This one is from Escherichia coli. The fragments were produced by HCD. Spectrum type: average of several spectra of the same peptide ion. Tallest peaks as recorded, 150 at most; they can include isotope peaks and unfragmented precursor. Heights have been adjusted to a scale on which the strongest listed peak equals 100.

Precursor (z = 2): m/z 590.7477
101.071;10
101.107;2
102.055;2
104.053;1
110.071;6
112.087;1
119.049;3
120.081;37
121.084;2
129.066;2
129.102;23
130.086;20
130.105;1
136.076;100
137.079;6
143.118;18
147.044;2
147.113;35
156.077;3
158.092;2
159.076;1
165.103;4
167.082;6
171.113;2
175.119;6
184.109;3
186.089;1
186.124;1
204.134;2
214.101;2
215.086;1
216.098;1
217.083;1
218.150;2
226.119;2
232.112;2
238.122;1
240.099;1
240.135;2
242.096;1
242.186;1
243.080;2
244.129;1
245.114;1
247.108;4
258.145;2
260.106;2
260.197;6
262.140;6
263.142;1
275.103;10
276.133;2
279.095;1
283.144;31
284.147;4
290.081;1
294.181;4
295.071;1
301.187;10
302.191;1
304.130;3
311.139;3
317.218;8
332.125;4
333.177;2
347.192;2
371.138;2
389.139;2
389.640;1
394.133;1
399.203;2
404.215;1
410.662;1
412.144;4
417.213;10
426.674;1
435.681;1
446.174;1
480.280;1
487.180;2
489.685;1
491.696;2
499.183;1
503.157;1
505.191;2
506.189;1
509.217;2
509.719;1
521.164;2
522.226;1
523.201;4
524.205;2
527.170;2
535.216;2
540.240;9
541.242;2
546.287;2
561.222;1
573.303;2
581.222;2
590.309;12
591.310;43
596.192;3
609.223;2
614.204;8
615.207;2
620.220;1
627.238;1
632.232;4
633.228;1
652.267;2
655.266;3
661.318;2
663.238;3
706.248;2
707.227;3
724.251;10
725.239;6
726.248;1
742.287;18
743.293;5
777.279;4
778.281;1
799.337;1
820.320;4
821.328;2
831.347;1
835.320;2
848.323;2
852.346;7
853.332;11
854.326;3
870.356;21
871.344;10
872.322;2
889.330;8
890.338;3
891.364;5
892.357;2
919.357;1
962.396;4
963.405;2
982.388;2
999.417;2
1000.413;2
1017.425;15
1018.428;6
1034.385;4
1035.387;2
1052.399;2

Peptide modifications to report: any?
Yes. To report: a sodium ion in place of a proton on D5.

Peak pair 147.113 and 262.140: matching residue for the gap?
The spacing comes out at 115.027. That corresponds to aspartate (D), residue mass 115.027.

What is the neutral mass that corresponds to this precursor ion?
With 1.00728 as the proton mass, (m/z − 1.00728) × 2 = 1179.481 Da.

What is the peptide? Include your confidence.
YFQSDNAADK with a sodium ion in place of a proton (+21.982 Da) (unlocalised) (prob. 99%)

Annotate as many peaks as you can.
  136.076 imm Y
  120.081 imm F
  147.113 y1
  283.144 a2
  129.102 y1-H2O
  870.356 y8
  130.086 y1-NH3
  1017.425 y9
  853.332 y8-NH3
  101.071 imm Q
  852.346 y8-H2O
  1018.428 y9 iso1
  137.079 imm Y iso1
  262.140 y2
  891.364 a8
  820.320 a7
  777.279 b6
  284.147 a2 iso1
  1034.385 b9
  854.326 y8-NH3 iso1
  311.139 b2
  655.266 y6
  663.238 b5
  276.133 internal FQ
  121.084 imm F iso1
  509.217 y9 2+
  892.357 a8 iso1
  999.417 y9-H2O
  1035.387 b9 iso1
  158.092 internal NA-CO
  1000.413 y9-H2O iso1
  101.107 imm K
  821.328 a7 iso1
  848.323 b7
  333.177 y3
  778.281 b6 iso1
  244.129 y2-H2O
  394.133 internal D(+21.98)NAA
  186.089 internal NA
  245.114 y2-NH3
  404.215 y4
  426.674 y8-H2O 2+
  216.098 internal QS
  435.681 y8 2+
  509.719 y9 2+ iso1
  130.105 y1-H2O iso1
  263.142 y2 iso1
  919.357 b8